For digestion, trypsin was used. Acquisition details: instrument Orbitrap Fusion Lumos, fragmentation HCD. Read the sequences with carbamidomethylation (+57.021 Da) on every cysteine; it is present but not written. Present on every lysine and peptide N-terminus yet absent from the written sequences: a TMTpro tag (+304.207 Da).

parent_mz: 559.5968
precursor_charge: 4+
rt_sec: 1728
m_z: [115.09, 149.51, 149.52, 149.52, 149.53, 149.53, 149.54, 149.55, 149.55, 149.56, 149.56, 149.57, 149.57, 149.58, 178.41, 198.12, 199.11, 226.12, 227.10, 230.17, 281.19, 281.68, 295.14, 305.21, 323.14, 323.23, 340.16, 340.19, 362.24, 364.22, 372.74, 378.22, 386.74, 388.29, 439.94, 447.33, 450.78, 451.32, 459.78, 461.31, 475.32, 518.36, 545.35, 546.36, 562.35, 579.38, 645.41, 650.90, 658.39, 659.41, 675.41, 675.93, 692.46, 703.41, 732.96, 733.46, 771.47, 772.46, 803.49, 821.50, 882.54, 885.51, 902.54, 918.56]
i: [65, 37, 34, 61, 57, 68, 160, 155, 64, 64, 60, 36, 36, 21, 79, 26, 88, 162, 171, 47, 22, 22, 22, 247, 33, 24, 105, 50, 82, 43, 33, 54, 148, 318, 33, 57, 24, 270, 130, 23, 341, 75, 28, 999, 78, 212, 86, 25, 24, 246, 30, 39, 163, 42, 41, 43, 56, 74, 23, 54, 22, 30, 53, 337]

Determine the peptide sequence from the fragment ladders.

The 4+ precursor at m/z 559.5968 corresponds to a neutral mass of 2234.358 Da.

Take water plus a proton (19.018) as the start and read the y series from the C-terminus:
y1 451.32: +432.30 = K(+304.21)
y2 579.38: +128.06 = Q
y3 692.46: +113.08 = L/I
y4 821.50: +129.04 = E
y5 918.56: +97.06 = P
From the last y ion to the whole peptide (MH+): 1316.81 = an unassigned stretch

Take a proton (1.007) as the start and read the b series from the N-terminus:
b1 362.24: +361.23 = G with the terminal +304.21
b2 475.32: +113.08 = L/I
b3 546.36: +71.04 = A
b5 771.47: +225.11 = a mass that would fit P + Q
b6 885.51: +114.04 = N

Given the precursor mass, the b ion at 885.51 and the y ion at 918.56 break bonds that are 432.30 apart: K(+304.21)

Combined: GLA<gap 225.11>NKPELQK. These steps give only the mass of each gap. L stands for leucine or isoleucine, which have the same mass.

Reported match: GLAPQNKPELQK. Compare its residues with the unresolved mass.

The gap of 225.11 is PQ, calculated 225.111.
The whole peptide comes to 2234.357 Da, against 2234.358 measured.

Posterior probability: 0.99
Fragment assignments: 451.32 [y1], 579.38 [y2], 692.46 [y3], 821.50 [y4], 918.56 [y5], 459.78 [y5++], 675.93 [y6++], 732.96 [y7++], 362.24 [b1], 475.32 [b2], 546.36 [b3], 771.47 [b5], 885.51 [b6], 659.41 [b7++], 772.46 [b9++], 562.35 [y2-NH3], 281.68 [y2-NH3++], 803.49 [y4-H2O], 450.78 [y5-H2O++], 650.90 [b7-NH3++], 447.33 [a2], 518.36 [a3], 198.12 [internal-PQ-CO], 199.11 [internal-PE-CO], 226.12 [internal-PQ], 227.10 [internal-PE], 340.16 [internal-PQN], 340.19 [internal-PEL], 675.41 [internal-QNK], 305.21 [whole tag], 733.46 [y7++ 13C]